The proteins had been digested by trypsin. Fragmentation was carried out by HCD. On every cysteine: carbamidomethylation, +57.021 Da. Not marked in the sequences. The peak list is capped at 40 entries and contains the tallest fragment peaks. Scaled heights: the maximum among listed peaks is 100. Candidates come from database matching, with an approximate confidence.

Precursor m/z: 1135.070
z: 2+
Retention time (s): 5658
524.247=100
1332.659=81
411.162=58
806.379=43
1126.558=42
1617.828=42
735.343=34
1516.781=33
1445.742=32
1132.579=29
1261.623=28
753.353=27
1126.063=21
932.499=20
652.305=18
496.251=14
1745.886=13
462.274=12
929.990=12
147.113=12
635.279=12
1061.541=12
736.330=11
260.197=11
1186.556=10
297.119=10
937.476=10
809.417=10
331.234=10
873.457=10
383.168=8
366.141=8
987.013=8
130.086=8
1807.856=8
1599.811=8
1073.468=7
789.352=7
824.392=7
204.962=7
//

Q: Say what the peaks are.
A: y1 = 147.11, y2 = 260.20, y3 = 331.23, y4 = 462.27, y8 = 932.50, y9 = 1061.54, y10 = 1132.58, y11 = 1261.62, y12 = 1332.66, y13 = 1445.74, y14 = 1516.78, y15 = 1617.83, y15++ = 809.42, y16 = 1745.89, y17++ = 929.99, y18++ = 987.01, b3 = 297.12, b4 = 411.16, b5 = 524.25, b6 = 652.31, b7 = 753.35, b8 = 824.39, b9 = 937.48, b17 = 1807.86, y1-NH3 = 130.09, y15-H2O = 1599.81, b6-NH3 = 635.28, b7-H2O = 735.34, b7-NH3 = 736.33, b8-H2O = 806.38, a4 = 383.17, a5 = 496.25, parent-H2O++ = 1126.06, parent-NH3++ = 1126.56

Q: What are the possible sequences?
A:
- [Gln->pyro-Glu]-QNANLQTAIAEAEQRGEMALK (0.99)

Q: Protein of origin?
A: Keratin, type II cytoskeletal 2 oral (KRT76, Q01546), residues 421 to 441.

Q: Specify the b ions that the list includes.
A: b3, b4, b5, b6, b7, b8, b9 and b17.